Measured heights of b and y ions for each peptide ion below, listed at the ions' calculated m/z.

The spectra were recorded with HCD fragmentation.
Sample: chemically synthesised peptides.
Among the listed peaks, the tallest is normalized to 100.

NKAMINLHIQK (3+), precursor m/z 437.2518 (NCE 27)
147.113	58	y1
263.161	20	y4^2
275.171	17	y2
314.182	18	b3
319.703	9	y5^2
376.724	11	y6^2
388.255	30	y3
445.223	28	b4
461.750	22	b8^2
498.787	76	y8^2
518.292	92	b9^2
525.314	47	y4
534.305	52	y9^2
558.307	9	b5
582.321	11	b10^2
598.353	100	y10^2
638.398	21	y5
672.350	21	b6
752.441	51	y6
785.434	14	b7
865.525	21	y7
922.493	7	b8
996.566	10	y8
1067.603	8	y9

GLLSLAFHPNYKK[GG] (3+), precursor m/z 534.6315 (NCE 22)
171.113	14	b2
261.156	1	y1
284.197	9	b3
371.229	3	b4
382.208	2	y5^2
450.738	2	y6^2
524.272	7	y7^2
559.791	19	y8^2
616.333	27	y9^2
659.849	100	y10^2
716.391	80	y11^2
763.410	4	y5
900.469	2	y6

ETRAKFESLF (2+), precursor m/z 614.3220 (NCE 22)
166.086	12	y1
279.170	11	y2
366.202	5	y3
367.203	2	b6^2
387.199	4	b3
431.725	7	b7^2
458.236	5	b4
475.241	13	b8^2
495.245	2	y4
499.277	1	y8^2
531.783	100	b9^2
549.801	43	y9^2
586.331	10	b5
642.313	3	y5
733.399	8	b6
770.408	1	y6
841.445	1	y7
862.442	14	b7
949.474	7	b8

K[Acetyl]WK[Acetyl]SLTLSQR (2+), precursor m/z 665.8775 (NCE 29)
175.119	10	y1
303.178	5	y2
357.192	34	b2
390.210	19	y3
487.785	2	y8^2
503.294	14	y4
527.298	40	b3
580.825	11	y9^2
604.341	31	y5
614.330	5	b4
717.425	18	y6
804.457	89	y7
828.461	1	b6
974.563	100	y8
1160.642	21	y9

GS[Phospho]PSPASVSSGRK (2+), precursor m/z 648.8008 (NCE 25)
360.235	1	y3
409.112	5	b4
444.749	15	y9^2
447.267	3	y4
534.299	9	y5
536.791	100	y11^2
620.290	2	y12^2
633.368	5	y6
720.400	6	y7
791.437	3	y8
888.490	39	y9
975.522	8	y10
1150.489	1	b12

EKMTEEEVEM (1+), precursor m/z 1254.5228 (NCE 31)
258.145	38	b2
389.185	63	b3
490.233	35	b4
619.276	44	b5
748.318	56	b6
877.361	92	b7
976.429	100	b8
1105.472	52	b9

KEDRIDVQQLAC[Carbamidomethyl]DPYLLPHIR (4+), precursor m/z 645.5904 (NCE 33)
175.119	19	y1
213.135	4	y3^2
258.145	4	b2
261.661	25	y4^2
288.203	6	y2
318.203	3	y5^2
371.528	1	b9^3
373.172	1	b3
375.213	2	y9^3
379.196	4	b6^2
409.223	3	b10^3
425.262	6	y3
428.730	3	b7^2
432.902	3	b11^3
492.759	9	b8^2
504.803	10	y8^2
522.315	100	y4
524.588	2	b13^3
529.273	1	b4
556.788	23	b9^2
556.939	2	b14^3
611.293	1	b15^3
613.330	18	b10^2
635.399	30	y5
642.332	3	y10^2
648.849	17	b11^2
677.850	1	y11^2
728.864	3	b12^2
748.483	25	y6
757.384	5	b6
786.378	38	b13^2
798.422	1	y13^2
834.904	5	b14^2
856.452	4	b7
916.436	10	b15^2
972.978	3	b16^2
984.511	4	b8
1008.599	9	y8
1112.569	2	b9
1123.626	1	y9

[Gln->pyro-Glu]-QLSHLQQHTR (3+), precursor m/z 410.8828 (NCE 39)
175.119	71	y1
207.116	26	y3^2
225.123	12	b2
276.167	100	y2
335.175	5	y5^2
391.717	6	y6^2
413.226	69	y3
449.214	98	b4
460.246	8	y7^2
503.762	4	y8^2
541.284	43	y4
562.298	26	b5
669.343	50	y5
690.357	18	b6
782.427	40	y6

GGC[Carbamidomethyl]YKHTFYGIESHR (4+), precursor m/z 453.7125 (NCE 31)
115.050	12	b2
156.593	11	y2^2
175.119	42	y1
200.109	32	y3^2
264.630	9	y4^2
275.081	19	b3
312.178	26	y2
321.172	6	y5^2
349.683	9	y6^2
352.153	7	b6^2
399.210	99	y3
402.677	13	b7^2
431.214	15	y7^2
476.211	9	b8^2
513.256	2	y12^3
528.253	100	y4
557.742	10	b9^2
566.600	2	y13^3
586.253	42	b10^2
623.802	3	y10^2
641.337	10	y5
642.795	6	b11^2
698.358	41	y6
804.346	6	b7
861.421	17	y7
951.414	2	b8
1171.499	7	b10